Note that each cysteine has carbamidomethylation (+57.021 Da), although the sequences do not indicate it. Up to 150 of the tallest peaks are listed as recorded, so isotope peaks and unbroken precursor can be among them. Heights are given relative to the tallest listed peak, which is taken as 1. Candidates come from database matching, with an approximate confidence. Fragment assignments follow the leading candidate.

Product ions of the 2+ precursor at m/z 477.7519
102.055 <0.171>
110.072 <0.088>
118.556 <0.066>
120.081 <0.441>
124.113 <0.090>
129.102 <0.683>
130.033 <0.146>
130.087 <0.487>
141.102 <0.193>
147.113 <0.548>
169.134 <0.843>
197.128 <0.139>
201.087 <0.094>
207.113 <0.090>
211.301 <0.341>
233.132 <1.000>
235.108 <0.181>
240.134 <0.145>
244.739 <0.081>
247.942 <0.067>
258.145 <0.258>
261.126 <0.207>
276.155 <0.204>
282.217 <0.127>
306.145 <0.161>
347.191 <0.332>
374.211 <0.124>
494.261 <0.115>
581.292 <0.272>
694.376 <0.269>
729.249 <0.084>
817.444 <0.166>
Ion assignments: 147.113 y1+, 276.155 y2+, 347.191 y3+, 494.261 y4+, 581.292 y5+, 694.376 y6+, 261.126 b2+, 374.211 b3+, 129.102 y1-H2O+, 130.087 y1-NH3+, 258.145 y2-H2O+, 197.128 b2-CH4SO+, 233.132 a2+, 201.087 AE internal, 207.113 SF-CO internal, 235.108 SF internal, 306.145 SFA internal, 102.055 imm E, 120.081 imm F
Plausible peptides:
#1 M(ox)LLSFAEK	99%
Modifications: oxidation on M1
Calculated monoisotopic mass: 953.4892 Da
Precursor mass error: +0.0 ppm
Backbone bonds with an ion: 6 of 7
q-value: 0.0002
From protein: Nucleoid occlusion factor SlmA (slmA, Q0KF59)
Location: 122-129
Residues the ladder does not order: M1-L2

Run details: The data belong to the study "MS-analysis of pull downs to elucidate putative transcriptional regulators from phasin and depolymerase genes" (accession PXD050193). In terms of species, the sample is from Cupriavidus necator H16. Biotinylated promoter DNA on streptavidin magnetic beads pulled down proteins from French-press lysates. Eluates were separated by SDS-PAGE, then in-gel reduced, alkylated and trypsin-digested, and desalted on C18 StageTips. Analysis used a 50 cm C18 nanoLC column on a Q Exactive HF, DDA top10 HCD. The sample: strain: Re2058/pCB113 (derived from H16); material: promoter pull-down eluate from crude protein extract; medium: mineral salts medium with canola oil and urea; treatment: promoter DNA pull-down. The digest was prepared with trypsin. Instrument used: Q Exactive HF. The software merged each recognised isotope cluster into one peak at charge 1.